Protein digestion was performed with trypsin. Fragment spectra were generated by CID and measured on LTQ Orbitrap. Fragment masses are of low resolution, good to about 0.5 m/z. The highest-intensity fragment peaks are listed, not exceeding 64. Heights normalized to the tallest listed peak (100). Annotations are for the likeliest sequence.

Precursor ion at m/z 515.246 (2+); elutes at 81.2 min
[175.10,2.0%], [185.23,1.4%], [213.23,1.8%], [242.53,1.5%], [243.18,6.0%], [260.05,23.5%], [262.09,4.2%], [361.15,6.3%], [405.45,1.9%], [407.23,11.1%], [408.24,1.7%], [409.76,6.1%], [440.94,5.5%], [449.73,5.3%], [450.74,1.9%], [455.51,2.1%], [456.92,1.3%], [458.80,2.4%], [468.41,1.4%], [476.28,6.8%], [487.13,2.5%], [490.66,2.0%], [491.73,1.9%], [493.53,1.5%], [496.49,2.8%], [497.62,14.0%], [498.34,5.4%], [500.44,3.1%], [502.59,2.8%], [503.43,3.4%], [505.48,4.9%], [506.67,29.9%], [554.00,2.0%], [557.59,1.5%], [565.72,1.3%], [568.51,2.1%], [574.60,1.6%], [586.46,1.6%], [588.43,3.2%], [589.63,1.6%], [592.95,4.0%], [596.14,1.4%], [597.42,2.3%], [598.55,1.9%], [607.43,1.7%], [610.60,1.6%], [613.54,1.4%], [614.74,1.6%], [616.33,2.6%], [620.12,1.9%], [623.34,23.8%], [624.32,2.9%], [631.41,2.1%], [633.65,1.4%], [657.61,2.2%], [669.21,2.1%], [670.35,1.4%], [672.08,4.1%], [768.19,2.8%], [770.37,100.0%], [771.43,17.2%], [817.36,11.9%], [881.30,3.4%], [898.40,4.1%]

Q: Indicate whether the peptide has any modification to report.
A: None.

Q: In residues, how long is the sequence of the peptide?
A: 8 residues.

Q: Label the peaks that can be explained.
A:
ion	m/z
y2 +SR	262.09
y3 +V	361.15
y4 +D	476.28
y5 +F	623.34
y6 +F	770.37
y7 +Q	898.40
y7(2+)	449.73
b2 +MQ	260.05
b3 +F	407.23
b5 +FD	669.21
b6 +V	768.19
y7-17	881.30
b2-17	243.18
b3 13C	408.24
y5 13C	624.32
y6 13C	771.43

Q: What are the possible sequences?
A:
- MQFFDVSR [very high, 99%]

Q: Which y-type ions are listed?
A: y2, y3, y4, y5, y6 and y7.